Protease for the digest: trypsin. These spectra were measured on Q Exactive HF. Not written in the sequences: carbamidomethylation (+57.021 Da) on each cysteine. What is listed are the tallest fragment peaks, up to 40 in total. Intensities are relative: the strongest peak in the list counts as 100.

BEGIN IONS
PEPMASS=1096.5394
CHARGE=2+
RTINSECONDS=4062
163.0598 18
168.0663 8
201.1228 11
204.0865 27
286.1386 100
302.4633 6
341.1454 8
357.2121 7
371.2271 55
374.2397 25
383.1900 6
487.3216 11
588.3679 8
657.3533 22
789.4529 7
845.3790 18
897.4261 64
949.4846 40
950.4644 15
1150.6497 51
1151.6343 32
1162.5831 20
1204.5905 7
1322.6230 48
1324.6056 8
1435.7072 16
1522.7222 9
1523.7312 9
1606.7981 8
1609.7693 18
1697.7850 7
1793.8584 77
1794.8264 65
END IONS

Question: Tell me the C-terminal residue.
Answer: K = lysine.

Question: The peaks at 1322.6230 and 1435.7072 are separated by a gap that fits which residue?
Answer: The gap equals 113.0842 and corresponds to leucine or isoleucine (L/I), which has a residue mass of 113.0841.

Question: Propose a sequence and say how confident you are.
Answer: IGDIPSSSICNVCNSTINLK (99%)

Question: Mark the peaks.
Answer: 374.2397 y3 | 487.3216 y4 | 588.3679 y5 | 789.4529 y7 | 949.4846 y8 | 1162.5831 y10 | 1322.6230 y11 | 1435.7072 y12 | 1522.7222 y13 | 1609.7693 y14 | 1793.8584 y16 | 897.4261 y16^2 | 286.1386 b3 | 357.2121 y3-NH3 | 201.1228 int(SI) | 383.1900 int(GDIP) | 1523.7312 y13 M+1